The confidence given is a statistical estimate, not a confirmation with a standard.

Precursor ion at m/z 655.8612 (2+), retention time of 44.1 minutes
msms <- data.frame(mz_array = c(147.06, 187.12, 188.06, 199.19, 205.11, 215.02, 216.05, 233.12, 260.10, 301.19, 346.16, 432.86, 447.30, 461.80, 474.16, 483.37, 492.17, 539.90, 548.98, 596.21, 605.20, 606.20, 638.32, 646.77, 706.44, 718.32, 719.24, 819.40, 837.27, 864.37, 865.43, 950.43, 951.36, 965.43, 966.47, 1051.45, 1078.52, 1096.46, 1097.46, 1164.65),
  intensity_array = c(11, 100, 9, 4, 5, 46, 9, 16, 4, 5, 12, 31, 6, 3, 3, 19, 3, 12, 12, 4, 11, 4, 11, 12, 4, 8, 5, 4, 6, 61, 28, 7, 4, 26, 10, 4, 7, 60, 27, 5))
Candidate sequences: {"TIMTPEHQLIK": 0.99}
PTMs: none
Molecular formula: C58H99N15O17S
Backbone bonds with an ion: 7 of 10
Source protein: CBS domain protein (HMPREF0389_00578, D6GSM0)
Protein's organism: Filifactor alocis
Neutral mass: 1309.708 Da
Fragment annotation: a2 (187.12); y7 (864.37); y9 (1096.46); b2 (215.02); y7++ (432.86); y7 isotope (865.43); y9 isotope (1097.46); y8 (965.43); y8++ (483.37); y9-H2O++ (539.90); prec-H2O++ (646.77); y9++ (548.98); b3 (346.16); y5 (638.32); y10++ (605.20); y1 (147.06); y8 isotope (966.47); y9-H2O (1078.52); b4 (447.30); b10 (1164.65); y10-H2O++ (596.21); y2 (260.10); b9 (1051.45); y8-H2O++ (474.16)

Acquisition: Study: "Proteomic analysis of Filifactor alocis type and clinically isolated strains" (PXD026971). The sample was sourced from Filifactor alocis. The study compares the whole proteomes of a Filifactor alocis reference strain and nine clinical oral isolates by label-free quantification, in triplicate cultures per strain. Strains carrying the RTX toxin gene ftxA are compared with strains lacking it. Plate-grown cells (FAA, anaerobic, 3 days) suspended in PBS, digested with PreOmics iST kit; nano-LC C18 (EASY-Spray) 110 min gradient, Orbitrap Fusion DDA, HCD ion trap MS/MS; pooled reference sample for Progenesis label-free quantification. Sample details: material: cells; medium: fastidious anaerobe agar; time: 3 days; extract: tryptic digest (PreOmics iST). The proteins underwent trypsin digestion. Fragmentation by HCD; spectra measured on Orbitrap Fusion. Fragment masses are of low resolution, good to about 0.5 m/z.